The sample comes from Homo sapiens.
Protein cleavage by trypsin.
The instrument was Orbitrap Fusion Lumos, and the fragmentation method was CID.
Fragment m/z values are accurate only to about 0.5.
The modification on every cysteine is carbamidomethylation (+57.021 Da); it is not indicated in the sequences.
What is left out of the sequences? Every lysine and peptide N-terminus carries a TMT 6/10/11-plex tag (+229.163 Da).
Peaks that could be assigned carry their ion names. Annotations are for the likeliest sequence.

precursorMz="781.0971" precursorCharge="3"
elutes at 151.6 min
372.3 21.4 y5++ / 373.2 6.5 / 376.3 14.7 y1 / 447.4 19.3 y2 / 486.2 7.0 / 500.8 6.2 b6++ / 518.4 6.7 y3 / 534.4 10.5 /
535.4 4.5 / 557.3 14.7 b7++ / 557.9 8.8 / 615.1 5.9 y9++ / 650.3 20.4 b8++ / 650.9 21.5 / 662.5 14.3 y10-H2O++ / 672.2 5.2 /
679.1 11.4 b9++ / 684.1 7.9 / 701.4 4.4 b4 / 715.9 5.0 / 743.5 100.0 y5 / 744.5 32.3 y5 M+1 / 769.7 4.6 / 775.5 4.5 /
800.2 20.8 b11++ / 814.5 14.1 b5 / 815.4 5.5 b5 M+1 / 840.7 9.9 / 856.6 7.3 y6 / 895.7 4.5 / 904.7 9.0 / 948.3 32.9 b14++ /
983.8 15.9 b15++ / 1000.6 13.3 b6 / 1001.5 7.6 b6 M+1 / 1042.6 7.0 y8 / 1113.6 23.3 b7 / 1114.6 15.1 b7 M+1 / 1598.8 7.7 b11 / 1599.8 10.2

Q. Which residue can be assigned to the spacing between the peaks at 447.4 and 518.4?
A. Taking the difference yields 71.0, in agreement with alanine (A), residue mass 71.0.

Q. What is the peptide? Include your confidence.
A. NPEMLWLWGELPQAAK, secure

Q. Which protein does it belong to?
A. Phosphatidate phosphatase LPIN1 (LPIN1, Q14693), residues 268 to 283.

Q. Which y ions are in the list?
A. y1, y2, y3, y5, y6, y8 and y9.